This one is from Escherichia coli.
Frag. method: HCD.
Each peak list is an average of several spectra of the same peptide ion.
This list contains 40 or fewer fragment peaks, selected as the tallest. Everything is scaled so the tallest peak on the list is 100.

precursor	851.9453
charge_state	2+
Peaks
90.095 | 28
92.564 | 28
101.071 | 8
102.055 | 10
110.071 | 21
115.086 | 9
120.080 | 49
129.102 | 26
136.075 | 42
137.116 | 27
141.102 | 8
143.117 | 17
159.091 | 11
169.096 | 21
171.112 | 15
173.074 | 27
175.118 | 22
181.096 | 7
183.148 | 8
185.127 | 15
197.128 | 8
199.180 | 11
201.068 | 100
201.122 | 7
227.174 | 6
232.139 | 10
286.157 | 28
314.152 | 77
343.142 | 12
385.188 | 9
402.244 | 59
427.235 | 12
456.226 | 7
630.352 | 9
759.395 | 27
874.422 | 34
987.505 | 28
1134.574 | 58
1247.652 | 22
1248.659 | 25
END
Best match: AAPCIIFIDEIDAVGR
Est. probability: 99%
Modifications: none
Formula: C76H123N19O23S
Monoisotopic mass: 1701.8760 Da
Matched intensity: 50%
Bond coverage: 10 of 15
Protein: ATP-dependent zinc metalloprotease FtsH (ftsH, P0AAI3)
Position in protein: 243-258
Taxon: Escherichia coli
Peak identities:
175.12: y1
232.14: y2
402.24: y4
630.35: y6
759.40: y7
874.42: y8
987.51: y9
1134.57: y10
1247.65: y11
343.14: b4
456.23: b5
115.09: a2
314.15: int PCI
385.19: int APCI
427.24: int PCII
102.06: imm(E)
120.08: imm(F)
1248.66: y11 13C